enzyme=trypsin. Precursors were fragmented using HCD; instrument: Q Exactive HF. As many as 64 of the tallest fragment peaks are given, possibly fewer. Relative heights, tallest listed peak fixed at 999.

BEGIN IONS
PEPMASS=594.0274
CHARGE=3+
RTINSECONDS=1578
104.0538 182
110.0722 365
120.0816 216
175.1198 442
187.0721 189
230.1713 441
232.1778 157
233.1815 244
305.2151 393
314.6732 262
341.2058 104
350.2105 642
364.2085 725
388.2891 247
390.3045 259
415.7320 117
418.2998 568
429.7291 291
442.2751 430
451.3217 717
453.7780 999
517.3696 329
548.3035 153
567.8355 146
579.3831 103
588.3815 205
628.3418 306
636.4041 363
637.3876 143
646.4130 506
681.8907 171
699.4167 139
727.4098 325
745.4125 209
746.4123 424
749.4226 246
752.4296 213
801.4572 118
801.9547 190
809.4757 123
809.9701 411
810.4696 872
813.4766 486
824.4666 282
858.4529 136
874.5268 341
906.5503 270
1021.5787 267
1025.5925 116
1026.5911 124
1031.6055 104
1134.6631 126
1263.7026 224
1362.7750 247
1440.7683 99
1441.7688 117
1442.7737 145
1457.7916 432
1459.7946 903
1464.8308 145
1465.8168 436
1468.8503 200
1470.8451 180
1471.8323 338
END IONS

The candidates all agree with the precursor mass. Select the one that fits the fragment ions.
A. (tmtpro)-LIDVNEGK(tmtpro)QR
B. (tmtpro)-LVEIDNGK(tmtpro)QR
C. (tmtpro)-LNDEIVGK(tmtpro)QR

B, namely (tmtpro)-LVEIDNGK(tmtpro)QR. Ion types: b and y; matched: 7 for A, 13 for B and 4 for C.

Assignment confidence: 99%
Peaks accounted for: y5 2+ at 453.7780, b1 at 418.2998, b3 at 646.4130, y1 at 175.1198, tag ion at 305.2151, b5 at 874.5268, b2 at 517.3696, y5 at 906.5503, y6 at 1021.5787, a1 at 390.3045, y9 at 1362.7750, y8 at 1263.7026, y9 2+ at 681.8907, y7 2+ at 567.8355, y7 at 1134.6631